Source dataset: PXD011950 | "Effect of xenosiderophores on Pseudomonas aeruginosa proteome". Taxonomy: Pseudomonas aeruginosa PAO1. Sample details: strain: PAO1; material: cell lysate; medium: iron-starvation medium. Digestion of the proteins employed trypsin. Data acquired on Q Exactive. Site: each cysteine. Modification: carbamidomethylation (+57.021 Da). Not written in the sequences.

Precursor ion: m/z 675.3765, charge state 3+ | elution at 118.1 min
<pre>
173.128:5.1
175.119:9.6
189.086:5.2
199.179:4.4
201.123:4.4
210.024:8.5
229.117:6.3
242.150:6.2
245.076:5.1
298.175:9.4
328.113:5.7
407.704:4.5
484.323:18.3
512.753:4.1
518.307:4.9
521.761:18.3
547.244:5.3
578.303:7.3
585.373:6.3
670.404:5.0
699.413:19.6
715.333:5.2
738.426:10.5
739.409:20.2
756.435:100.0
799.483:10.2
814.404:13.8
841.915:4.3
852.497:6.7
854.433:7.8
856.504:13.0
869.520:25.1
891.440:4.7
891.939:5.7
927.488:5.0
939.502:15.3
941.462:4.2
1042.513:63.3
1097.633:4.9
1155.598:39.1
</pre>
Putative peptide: TSDSRPAVLDLIGNTPLVR
Certainty: 99%
PTMs: none | Formula: C87H150N26O29 | Monoisotopic mass: 2023.1062 Da | Matched intensity: 77% | Bonds covered: 12 of 18 | Protein match: Cysteine synthase B (PA0399, Q9I6A1) | Residues: 2-20 | Stretches of unproven order: T1-S2, D3-R5, P6-A7, P16-V18
Fragment matches: y1 175.12, b2 189.09, int(LD-CO) 201.12, int(LD) 229.12, b8++ 407.70, y4 484.32, b10-H2O++ 512.75, b10++ 521.76, b5 547.24, b11++ 578.30, y5 585.37, y6 699.41, b7 715.33, y7-H2O 738.43, y7-NH3 739.41, y7 756.44, b8 814.40, y8-NH3 852.50, y8 869.52, b9 927.49, b10 1042.51, y10 1097.63, b11 1155.60